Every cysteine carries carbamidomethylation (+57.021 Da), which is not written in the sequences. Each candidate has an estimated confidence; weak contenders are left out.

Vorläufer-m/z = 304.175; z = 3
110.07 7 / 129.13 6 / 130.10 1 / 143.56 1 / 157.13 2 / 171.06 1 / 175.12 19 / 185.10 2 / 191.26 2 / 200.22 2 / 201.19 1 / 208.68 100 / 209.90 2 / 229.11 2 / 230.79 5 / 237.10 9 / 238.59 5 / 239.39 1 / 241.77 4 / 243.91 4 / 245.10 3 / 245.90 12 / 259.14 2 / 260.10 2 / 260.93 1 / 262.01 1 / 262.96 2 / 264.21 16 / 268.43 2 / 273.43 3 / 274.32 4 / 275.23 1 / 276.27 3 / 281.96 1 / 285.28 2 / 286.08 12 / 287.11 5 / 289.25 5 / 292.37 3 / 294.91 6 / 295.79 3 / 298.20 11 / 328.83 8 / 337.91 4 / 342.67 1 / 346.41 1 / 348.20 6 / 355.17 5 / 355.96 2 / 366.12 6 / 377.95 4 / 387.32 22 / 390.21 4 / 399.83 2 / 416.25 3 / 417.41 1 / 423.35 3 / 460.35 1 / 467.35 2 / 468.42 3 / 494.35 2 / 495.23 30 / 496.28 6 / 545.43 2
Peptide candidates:
  HVEELKR - 99%
Modifications: none; Chemical formula: C39H67N13O12; Monoisotopic mass: 909.5032 Da; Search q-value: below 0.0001; From protein: UDP-N-acetylglucosamine 1-carboxyvinyltransferase 2 (murA2, P65456); Observed mass: 909.503 Da; Residues whose order the peaks leave open: L5-K6
Fragment annotation: 175.12 [y1+]; 208.68 [y3++]; 237.10 [b2+]; 264.21 [y4-H2O++]; 286.08 [y2-NH3+]; 298.20 [precursor-H2O+++]; 328.83 [y5-H2O++]; 366.12 [b3+]; 387.32 [y6++]; 416.25 [y3+]; 495.23 [b4+]; 496.28 [b4+ isotope]; 545.43 [y4+]

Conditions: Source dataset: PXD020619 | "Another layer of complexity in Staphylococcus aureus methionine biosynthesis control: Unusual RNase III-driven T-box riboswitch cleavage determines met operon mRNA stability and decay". Species of origin: Staphylococcus aureus subsp. aureus str. Newman. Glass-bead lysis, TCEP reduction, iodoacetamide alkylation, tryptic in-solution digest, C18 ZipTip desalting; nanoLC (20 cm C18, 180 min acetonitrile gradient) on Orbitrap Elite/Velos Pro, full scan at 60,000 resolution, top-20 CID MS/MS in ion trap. Recorded for this sample: strain: Newman; material: cells; medium: chemically defined medium without methionine; treatment: methionine addition after methionine deprivation; dose: 10 mM methionine; time: 60 min after methionine addition; method: Orbitrap Elite, label-free. Protein cleavage by trypsin. The method of fragmentation was CID. MS2 resolution: low (0.5 m/z tolerance).